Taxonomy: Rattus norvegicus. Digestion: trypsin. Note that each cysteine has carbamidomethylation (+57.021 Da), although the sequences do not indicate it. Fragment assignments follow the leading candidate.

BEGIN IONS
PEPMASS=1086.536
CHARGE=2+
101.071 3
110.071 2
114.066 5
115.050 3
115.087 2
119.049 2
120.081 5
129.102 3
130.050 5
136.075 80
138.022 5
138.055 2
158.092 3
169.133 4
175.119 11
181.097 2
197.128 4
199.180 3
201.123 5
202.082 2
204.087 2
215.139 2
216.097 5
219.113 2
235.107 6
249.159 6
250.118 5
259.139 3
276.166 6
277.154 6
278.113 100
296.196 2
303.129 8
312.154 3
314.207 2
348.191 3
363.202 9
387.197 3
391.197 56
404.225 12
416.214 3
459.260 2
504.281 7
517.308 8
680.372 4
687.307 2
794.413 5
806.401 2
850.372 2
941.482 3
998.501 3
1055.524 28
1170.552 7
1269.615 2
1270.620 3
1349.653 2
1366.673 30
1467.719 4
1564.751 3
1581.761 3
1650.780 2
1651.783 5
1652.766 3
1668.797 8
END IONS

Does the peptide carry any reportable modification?
Yes, namely carbamylation on the N-terminus.

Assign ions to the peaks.
y1 = 175.119, y2 = 276.166, y3 = 404.225, y4 = 517.308, y5 = 680.372, y6 = 794.413, y7 = 941.482, y8 = 998.501, y9 = 1055.524, y10 = 1170.552, y11 = 1269.615, y12 = 1366.673, y13 = 1467.719, y14 = 1581.761, y15 = 1668.797, b1 = 115.050, b2 = 278.113, b3 = 391.197, b4 = 504.281, b7 = 806.401, y1-17 = 158.092, y2-17 = 259.139, y3-17 = 387.197, y12-17 = 1349.653, y15-18 = 1650.780, a2 = 250.118, a3 = 363.202, internal-PV-28 = 169.133, internal-PV = 197.128, internal-IS = 201.123, internal-SN = 202.082, internal-NT = 216.097, internal-YL-28 = 249.159, internal-YL = 277.154, internal-LIS-18 = 296.196, internal-SNT = 303.129, internal-PVD = 312.154, internal-LIS = 314.207, internal-ISNT = 416.214, Imm-Q = 101.071, Imm-F = 120.081, Imm-Y = 136.075, y11 M+1 = 1270.620

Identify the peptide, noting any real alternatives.
(+43.01)-AYLISNTPVDGGFNYIQTR (prob. 90%)

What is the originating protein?
Prolactin-inducible protein homolog (Pip, O70417), residues 70 to 88.

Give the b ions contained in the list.
b1, b2, b3, b4 and b7.

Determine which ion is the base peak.
m/z 278.113 is b2: the first 2 residues (AY), charge 1+.